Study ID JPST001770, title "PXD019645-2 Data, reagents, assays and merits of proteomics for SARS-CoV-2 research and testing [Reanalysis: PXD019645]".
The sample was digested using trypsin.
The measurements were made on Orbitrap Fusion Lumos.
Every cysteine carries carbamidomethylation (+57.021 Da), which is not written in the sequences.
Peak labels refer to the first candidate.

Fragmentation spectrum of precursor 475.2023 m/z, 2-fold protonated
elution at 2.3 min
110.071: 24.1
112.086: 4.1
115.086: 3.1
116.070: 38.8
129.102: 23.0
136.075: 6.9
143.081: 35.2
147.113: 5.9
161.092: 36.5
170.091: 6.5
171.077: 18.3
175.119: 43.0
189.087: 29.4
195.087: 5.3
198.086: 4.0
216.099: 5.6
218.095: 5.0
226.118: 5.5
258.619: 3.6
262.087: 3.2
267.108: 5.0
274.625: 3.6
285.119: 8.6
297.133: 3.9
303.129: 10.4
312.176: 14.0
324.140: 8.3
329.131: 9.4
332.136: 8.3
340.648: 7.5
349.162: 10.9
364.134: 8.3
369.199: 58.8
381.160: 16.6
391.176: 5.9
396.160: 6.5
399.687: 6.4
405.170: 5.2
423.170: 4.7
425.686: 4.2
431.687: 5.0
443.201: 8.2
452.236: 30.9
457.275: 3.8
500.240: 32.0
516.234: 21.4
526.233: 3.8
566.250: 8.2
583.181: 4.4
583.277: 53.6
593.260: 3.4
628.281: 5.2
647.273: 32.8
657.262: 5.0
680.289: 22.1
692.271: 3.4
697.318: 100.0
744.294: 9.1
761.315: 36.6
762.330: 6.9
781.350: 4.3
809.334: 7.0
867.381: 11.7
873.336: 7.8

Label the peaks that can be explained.
175.12 → y1
312.18 → y2
369.20 → y3
516.23 → y4
258.62 → y4^2
647.27 → y5
324.14 → y5^2
761.32 → y6
381.16 → y6^2
431.69 → y7^2
189.09 → b2
303.13 → b3
452.24 → y4-CH4SO
583.28 → y5-CH4SO
697.32 → y6-CH4SO
744.29 → y6-NH3
349.16 → y6-CH4SO^2
399.69 → y7-CH4SO^2
423.17 → y7-NH3^2
171.08 → b2-H2O
285.12 → b3-H2O
161.09 → a2
443.20 → p-CH4SO^2
195.09 → internal GH
198.09 → internal TN-H2O
216.10 → internal TN
110.07 → imm H
112.09 → imm R-NH3

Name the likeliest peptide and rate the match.
* STNMM(+15.99)GHR, probability 95%

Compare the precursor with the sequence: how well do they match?
m/z calculated: 475.2026. Resulting error: -0.6 ppm.